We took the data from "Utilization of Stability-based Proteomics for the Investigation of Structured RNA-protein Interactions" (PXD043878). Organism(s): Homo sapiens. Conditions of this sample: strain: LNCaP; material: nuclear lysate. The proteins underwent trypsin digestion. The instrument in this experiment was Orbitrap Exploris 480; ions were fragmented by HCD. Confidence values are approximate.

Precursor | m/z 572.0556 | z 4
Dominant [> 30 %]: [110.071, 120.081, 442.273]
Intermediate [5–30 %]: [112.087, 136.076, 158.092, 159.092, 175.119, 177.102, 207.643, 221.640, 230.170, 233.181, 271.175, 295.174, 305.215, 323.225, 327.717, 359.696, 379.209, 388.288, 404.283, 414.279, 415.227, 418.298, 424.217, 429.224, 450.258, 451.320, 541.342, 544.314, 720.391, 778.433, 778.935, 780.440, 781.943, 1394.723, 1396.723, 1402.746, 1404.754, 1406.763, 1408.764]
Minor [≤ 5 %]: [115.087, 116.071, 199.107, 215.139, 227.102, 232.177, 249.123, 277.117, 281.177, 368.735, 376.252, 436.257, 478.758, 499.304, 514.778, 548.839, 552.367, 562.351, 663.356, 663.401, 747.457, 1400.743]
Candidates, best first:
1. (tmtpro)-HFEELETIMDREK(tmtpro) (firm, 99%)
Formula: C88[13C]14H163N21[15N]4O31S | Theoretical neutral mass: 2284.2019 Da | Precursor mass error: -3.7 ppm | Share of listed intensity explained: 46% | Cleavages seen: 7 of 12 | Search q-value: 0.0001 | From protein: SWI/SNF complex subunit SMARCC1 (SMARCC1, Q92922) | Position in protein: 913-925 | Stretches of unproven order: E6-D10, R11-E12
Assigned peaks: 120.081 is imm F; 442.273 is b1; 110.071 is imm H; 451.320 is y1; 305.215 is intact tag; 414.279 is a1; 359.696 is b3++; 221.640 is b1++; 424.217 is b4++; 295.174 is b2++; 112.087 is imm R-NH3; 215.139 is internal TI; 663.356 is y8++; 277.117 is internal FE; 368.735 is y3++; 562.351 is y2-H2O; 249.123 is internal FE-CO